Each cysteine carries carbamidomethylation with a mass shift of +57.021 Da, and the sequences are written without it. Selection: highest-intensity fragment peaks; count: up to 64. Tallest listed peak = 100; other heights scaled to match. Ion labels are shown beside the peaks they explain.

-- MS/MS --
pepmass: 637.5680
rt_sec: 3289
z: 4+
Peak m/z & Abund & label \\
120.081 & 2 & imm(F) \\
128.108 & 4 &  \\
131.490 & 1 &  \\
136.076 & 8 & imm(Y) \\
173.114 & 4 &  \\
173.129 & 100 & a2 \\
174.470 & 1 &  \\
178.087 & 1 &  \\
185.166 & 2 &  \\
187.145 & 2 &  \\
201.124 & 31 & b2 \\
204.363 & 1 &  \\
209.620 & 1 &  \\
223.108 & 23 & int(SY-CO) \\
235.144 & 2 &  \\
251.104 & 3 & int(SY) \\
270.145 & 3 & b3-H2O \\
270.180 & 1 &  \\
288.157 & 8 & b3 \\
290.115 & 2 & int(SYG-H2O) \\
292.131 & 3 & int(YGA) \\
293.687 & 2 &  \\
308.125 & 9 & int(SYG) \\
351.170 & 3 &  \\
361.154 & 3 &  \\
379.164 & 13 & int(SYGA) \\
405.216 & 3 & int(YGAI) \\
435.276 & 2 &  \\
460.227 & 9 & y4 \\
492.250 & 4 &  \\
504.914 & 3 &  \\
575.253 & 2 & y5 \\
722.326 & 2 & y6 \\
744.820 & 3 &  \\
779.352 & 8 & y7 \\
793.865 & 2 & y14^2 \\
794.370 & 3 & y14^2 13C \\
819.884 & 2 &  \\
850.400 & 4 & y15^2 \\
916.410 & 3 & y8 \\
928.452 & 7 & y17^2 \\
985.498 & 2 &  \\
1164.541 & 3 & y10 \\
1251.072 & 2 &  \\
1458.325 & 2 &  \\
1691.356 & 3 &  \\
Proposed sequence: SLSYGAIGVIVGHEFTHGFDNNGR (0.90)
Monoisotopic mass: 2546.2302 Da
Intensity explained: 83%
Bond coverage: 11 of 23
From protein: Phosphate-regulating neutral endopeptidase PHEX (PHEX, P78562)
Species: Homo sapiens

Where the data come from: The sample comes from Homo sapiens. Enzymatic digestion was performed using trypsin. Fragment ions were generated by HCD.